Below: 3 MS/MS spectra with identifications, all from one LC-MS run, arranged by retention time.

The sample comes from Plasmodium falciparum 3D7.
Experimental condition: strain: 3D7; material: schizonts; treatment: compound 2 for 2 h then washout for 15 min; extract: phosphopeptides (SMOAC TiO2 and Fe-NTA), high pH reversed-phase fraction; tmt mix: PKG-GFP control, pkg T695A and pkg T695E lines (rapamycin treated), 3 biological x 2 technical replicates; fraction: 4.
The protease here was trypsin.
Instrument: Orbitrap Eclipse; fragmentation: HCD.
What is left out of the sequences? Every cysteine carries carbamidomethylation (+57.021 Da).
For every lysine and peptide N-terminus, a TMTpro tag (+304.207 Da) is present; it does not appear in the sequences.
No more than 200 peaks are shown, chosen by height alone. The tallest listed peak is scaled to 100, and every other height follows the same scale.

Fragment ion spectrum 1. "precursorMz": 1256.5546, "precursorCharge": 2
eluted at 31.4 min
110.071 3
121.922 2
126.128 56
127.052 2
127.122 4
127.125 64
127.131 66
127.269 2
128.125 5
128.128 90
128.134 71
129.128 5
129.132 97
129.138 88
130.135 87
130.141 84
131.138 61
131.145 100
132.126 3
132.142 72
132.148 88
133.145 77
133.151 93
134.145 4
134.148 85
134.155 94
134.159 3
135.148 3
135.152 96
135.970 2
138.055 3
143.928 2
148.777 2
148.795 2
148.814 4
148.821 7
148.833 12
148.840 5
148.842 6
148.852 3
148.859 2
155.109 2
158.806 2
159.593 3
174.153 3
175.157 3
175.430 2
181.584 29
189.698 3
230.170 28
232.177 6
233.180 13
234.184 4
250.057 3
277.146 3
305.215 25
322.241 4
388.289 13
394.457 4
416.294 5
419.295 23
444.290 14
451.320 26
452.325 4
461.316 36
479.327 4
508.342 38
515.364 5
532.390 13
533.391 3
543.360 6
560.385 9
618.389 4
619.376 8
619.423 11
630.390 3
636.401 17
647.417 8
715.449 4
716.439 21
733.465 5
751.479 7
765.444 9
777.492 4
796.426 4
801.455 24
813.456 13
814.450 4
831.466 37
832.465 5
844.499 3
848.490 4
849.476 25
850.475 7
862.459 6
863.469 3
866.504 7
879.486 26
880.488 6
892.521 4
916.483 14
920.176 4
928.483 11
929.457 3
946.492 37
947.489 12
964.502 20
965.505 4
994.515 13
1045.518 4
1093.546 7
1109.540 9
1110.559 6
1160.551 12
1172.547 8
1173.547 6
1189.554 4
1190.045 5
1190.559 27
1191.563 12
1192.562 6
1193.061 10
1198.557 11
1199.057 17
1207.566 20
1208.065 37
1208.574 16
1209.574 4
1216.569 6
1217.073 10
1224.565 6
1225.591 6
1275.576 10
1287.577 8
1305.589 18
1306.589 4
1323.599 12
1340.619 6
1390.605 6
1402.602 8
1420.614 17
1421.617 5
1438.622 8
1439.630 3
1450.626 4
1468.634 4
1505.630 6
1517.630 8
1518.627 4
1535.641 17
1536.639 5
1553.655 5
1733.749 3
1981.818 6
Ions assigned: y(1) +K 451.320; y(2) +G 508.342; y(3) +Q 636.401; y(4) +E 765.444; y(5) +N 879.486; y(6) +D 994.515; y(7) +D 1109.540; y(8) +D 1224.565; y(10) +ED 1468.634; b(1) +R 461.316; b(2) +V 560.385; b(3) +S 647.417; y(3)-H2O 618.389; y(3)-NH3 619.376; y(5)-NH3 862.459; y(10)-H2O 1450.626; b(2)-NH3 543.360; b(3)-NH3 630.390; b(4)-H3PO4 716.439; b(5)-H3PO4 831.466; b(6)-H3PO4 946.492; b(8)-H3PO4 1190.559; b(9)-H3PO4 1305.589; b(10)-H3PO4 1420.614; b(11)-H3PO4 1535.641; a(2) 532.390; a(3) 619.423; p-H3PO4(2+) 1207.566; intact tag 305.215; tag reporter 126.128; tag reporter 127.122; tag reporter 127.125; tag reporter 127.131; tag reporter 128.125; tag reporter 128.128; tag reporter 128.134; tag reporter 129.128; tag reporter 129.132; tag reporter 129.138; tag reporter 130.135; tag reporter 130.141; tag reporter 131.138; tag reporter 131.145; tag reporter 132.142; tag reporter 132.148; tag reporter 133.145; tag reporter 133.151; tag reporter 134.145; tag reporter 134.148; tag reporter 134.155; tag reporter 134.159; tag reporter 135.148; tag reporter 135.152; y(1)+i 452.325; a(2)+i 533.391; b(5)-H3PO4+i 832.465; y(5)-NH3+i 863.469; y(5)+i 880.488; b(6)-H3PO4+i 947.489; b(8)-H3PO4+i 1191.563; b(8)-H3PO4+2i 1192.562; p-H3PO4(2+)+i 1208.065; p-H3PO4(2+)+2i 1208.574; b(9)-H3PO4+i 1306.589; b(10)-H3PO4+i 1421.617; b(11)-H3PO4+i 1536.639
Call: RVSS[Phospho]DDEDDDDNEQGK
ID confidence: 98%
Alternatives: none found
Modifications: phosphorylation on S4

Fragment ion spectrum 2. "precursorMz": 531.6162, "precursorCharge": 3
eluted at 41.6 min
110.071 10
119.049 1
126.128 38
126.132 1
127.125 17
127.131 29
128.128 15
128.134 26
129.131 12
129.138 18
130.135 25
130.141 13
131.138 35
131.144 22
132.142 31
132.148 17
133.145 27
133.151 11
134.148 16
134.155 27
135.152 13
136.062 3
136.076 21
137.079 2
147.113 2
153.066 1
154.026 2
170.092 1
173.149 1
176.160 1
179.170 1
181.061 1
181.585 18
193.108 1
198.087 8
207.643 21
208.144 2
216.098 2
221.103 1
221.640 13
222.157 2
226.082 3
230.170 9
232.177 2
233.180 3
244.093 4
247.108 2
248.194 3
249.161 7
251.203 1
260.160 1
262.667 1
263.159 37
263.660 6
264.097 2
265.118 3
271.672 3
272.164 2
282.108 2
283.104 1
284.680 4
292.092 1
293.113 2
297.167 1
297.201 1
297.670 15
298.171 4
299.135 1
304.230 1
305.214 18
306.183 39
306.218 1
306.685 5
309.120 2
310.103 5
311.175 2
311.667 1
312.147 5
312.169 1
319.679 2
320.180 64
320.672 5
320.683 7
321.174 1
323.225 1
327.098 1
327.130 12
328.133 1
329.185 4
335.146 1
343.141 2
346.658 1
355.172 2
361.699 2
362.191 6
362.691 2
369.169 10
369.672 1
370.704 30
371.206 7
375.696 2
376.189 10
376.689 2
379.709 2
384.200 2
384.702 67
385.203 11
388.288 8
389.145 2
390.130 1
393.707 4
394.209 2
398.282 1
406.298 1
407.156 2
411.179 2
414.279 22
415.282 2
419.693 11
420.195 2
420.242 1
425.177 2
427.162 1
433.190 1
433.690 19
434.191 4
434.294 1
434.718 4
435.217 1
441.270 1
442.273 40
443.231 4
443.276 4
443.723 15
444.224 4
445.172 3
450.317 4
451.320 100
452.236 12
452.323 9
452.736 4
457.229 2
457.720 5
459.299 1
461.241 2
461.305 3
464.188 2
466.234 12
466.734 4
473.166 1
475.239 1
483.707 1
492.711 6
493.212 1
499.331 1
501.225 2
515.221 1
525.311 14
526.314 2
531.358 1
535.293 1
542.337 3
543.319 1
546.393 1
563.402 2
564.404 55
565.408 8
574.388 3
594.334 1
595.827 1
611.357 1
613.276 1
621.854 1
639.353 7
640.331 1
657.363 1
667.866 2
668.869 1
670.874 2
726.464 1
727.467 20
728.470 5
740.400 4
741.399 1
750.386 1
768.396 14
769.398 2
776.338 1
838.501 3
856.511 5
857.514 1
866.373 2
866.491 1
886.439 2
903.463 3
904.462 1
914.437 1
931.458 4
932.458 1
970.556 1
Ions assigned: y(1) +K 451.320; y(2) +I 564.404; y(3) +Y 727.467; y(4) +E 856.511; y(5) +N 970.556; b(1) +H 442.273; b(1)(2+) 221.640; b(2)(2+) +T[Phospho] 312.147; b(3)(2+) +N 369.169; b(4) +E 866.373; b(4)(2+) 433.690; b(5)(2+) +Y 515.221; y(1)-NH3 434.294; y(2)-H2O 546.393; y(4)-H2O 838.501; y(4)-NH3(2+) 420.242; b(2)-H3PO4 525.311; b(2)-H3PO4(2+) 263.159; b(3)-H3PO4 639.353; b(3)-H3PO4(2+) 320.180; b(4)-H3PO4 768.396; b(4)-H3PO4(2+) 384.702; b(4)-NH3(2+) 425.177; b(5)-H3PO4 931.458; b(5)-H3PO4(2+) 466.234; a(1) 414.279; int NE-CO 216.098; int NE-H2O 226.082; int NE 244.093; int EY-CO 265.118; int EY 293.113; int NEY-H2O 389.145; int NEY 407.156; imm(H) 110.071; imm(Y) 136.076; intact tag 305.214; tag reporter 126.128; tag reporter 126.132; tag reporter 127.125; tag reporter 127.131; tag reporter 128.128; tag reporter 128.134; tag reporter 129.131; tag reporter 129.138; tag reporter 130.135; tag reporter 130.141; tag reporter 131.138; tag reporter 131.144; tag reporter 132.142; tag reporter 132.148; tag reporter 133.145; tag reporter 133.151; tag reporter 134.148; tag reporter 134.155; tag reporter 135.152; imm(Y)+i 137.079; b(2)-H3PO4(2+)+i 263.660; intact tag+i 306.218; b(3)-H3PO4(2+)+i 320.683; b(3)(2+)+i 369.672; b(4)-H3PO4(2+)+i 385.203; a(1)+i 415.282; b(4)(2+)+i 434.191; b(1)+i 443.276; y(1)+i 452.323; b(5)-H3PO4(2+)+i 466.734; b(2)-H3PO4+i 526.314; y(2)+i 565.408; y(3)+i 728.470; b(4)-H3PO4+i 769.398; y(4)+i 857.514; b(5)-H3PO4+i 932.458
Call: HT[Phospho]NEYIK
ID confidence: 99%
Alternatives: none found
Modifications: phosphorylation on T2

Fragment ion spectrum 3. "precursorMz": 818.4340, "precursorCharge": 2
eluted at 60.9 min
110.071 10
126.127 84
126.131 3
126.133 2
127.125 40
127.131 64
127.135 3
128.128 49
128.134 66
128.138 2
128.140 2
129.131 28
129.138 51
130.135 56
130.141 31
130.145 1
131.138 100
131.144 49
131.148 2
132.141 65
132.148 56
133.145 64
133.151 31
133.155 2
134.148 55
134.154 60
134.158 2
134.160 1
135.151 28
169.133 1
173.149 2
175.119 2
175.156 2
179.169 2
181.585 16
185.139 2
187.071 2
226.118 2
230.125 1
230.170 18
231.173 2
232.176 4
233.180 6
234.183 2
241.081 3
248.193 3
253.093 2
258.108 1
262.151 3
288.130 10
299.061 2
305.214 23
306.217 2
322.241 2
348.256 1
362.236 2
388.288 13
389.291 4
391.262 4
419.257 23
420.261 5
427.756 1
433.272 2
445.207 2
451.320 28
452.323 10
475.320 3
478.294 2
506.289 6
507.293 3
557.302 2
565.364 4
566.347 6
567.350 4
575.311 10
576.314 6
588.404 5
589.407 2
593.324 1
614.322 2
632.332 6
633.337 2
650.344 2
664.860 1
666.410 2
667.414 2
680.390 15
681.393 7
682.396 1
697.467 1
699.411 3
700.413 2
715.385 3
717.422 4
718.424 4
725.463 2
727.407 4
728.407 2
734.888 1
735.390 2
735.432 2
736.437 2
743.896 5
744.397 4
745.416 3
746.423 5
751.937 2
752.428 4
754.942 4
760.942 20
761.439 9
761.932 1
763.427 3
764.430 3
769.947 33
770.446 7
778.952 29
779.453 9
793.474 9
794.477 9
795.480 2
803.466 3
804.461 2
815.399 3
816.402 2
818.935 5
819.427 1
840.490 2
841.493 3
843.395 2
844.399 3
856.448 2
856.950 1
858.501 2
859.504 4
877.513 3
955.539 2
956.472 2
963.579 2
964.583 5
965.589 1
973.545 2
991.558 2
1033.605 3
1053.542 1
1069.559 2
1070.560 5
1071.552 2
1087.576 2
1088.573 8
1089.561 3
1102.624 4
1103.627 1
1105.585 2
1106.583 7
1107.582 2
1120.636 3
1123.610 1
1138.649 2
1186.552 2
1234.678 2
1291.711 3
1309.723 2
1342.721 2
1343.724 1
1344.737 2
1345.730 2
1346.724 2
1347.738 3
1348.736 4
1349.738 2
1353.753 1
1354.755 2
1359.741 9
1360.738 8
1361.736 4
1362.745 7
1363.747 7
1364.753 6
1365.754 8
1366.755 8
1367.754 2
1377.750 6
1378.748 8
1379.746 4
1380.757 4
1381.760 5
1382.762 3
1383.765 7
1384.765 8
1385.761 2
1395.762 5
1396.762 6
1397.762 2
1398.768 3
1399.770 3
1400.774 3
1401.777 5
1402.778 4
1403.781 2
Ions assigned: y(1) +K 451.320; y(2) +D 566.347; y(3) +N 680.390; y(4) +I 793.474; y(6) +GI 963.579; b(1) +N 419.257; b(2) +S 506.289; b(5) +S[Phospho]GI 843.395; b(6) +I 956.472; b(3)-H3PO4 575.311; b(4)-H3PO4 632.332; b(5)-H3PO4 745.416; b(6)-H3PO4 858.501; b(8)-H3PO4 1087.576; a(1) 391.262; a(2) 478.294; a(5) 815.399; intact tag 305.214; tag reporter 126.127; tag reporter 126.131; tag reporter 126.133; tag reporter 127.125; tag reporter 127.131; tag reporter 127.135; tag reporter 128.128; tag reporter 128.134; tag reporter 128.138; tag reporter 128.140; tag reporter 129.131; tag reporter 129.138; tag reporter 130.135; tag reporter 130.141; tag reporter 130.145; tag reporter 131.138; tag reporter 131.144; tag reporter 131.148; tag reporter 132.141; tag reporter 132.148; tag reporter 133.145; tag reporter 133.151; tag reporter 133.155; tag reporter 134.148; tag reporter 134.154; tag reporter 134.158; tag reporter 134.160; tag reporter 135.151; intact tag+i 306.217; b(1)+i 420.261; y(1)+i 452.323; b(2)+i 507.293; y(2)+i 567.350; b(3)-H3PO4+i 576.314; b(4)-H3PO4+i 633.337; y(3)+i 681.393; y(3)+2i 682.396; y(4)+i 794.477; y(4)+2i 795.480; a(5)+i 816.402
Call: NSS[Phospho]GIINDK
ID confidence: 98%
Alternatives: none found
Modifications: phosphorylation on S3